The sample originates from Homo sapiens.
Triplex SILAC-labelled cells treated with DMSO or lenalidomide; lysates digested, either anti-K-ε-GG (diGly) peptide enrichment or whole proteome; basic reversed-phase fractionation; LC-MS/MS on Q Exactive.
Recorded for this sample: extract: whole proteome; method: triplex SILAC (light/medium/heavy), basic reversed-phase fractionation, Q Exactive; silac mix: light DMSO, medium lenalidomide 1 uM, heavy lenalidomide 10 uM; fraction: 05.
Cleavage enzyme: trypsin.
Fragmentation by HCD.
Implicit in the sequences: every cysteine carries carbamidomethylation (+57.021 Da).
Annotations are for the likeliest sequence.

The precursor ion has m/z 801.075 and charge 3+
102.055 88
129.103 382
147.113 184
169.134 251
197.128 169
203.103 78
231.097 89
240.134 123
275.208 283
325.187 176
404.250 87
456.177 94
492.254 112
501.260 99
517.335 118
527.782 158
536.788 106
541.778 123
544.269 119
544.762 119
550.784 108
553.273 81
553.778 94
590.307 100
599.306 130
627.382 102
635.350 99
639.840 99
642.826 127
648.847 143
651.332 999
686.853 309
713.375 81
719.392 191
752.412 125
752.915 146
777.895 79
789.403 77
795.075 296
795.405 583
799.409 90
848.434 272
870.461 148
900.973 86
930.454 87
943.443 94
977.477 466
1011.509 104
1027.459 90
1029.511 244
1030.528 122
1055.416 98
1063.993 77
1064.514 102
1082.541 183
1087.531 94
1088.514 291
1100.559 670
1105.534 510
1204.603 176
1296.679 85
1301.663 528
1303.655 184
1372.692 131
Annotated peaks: 147.113 y1, 275.208 y2, 404.250 y3, 517.335 y4, 719.392 y6, 848.434 y7, 977.477 y8, 1105.534 y9, 553.273 y9++, 1204.603 y10, 1301.663 y11, 651.332 y11++, 1372.692 y12, 686.853 y12++, 231.097 b2, 930.454 b8, 1029.511 b9, 1100.559 b10, 550.784 b10++, 599.306 b11++, 1296.679 b12, 648.847 b12++, 129.103 y1-H2O, 1087.531 y9-H2O, 1088.514 y9-NH3, 544.269 y9-H2O++, 544.762 y9-NH3++, 642.826 y11-NH3++, 456.177 b4-H2O, 1011.509 b9-H2O, 1082.541 b10-H2O, 541.778 b10-H2O++, 590.307 b11-H2O++, 639.840 b12-H2O++, 102.055 a1, 203.103 a2, 795.075 prec-H2O+++, 795.405 prec-NH3+++, 169.134 PV-CO internal, 197.128 PV internal, 325.187 PVQ internal, 553.778 y9++ 13C
Match: ETDQKKEAVAPVQEESDLEKK
Estimated confidence: very strong
Also possible: -
Mods: none; Elemental formula: C101H169N27O40; Calculated monoisotopic mass: 2400.2020 Da; Matched intensity: 80%; Bond coverage: 13 of 20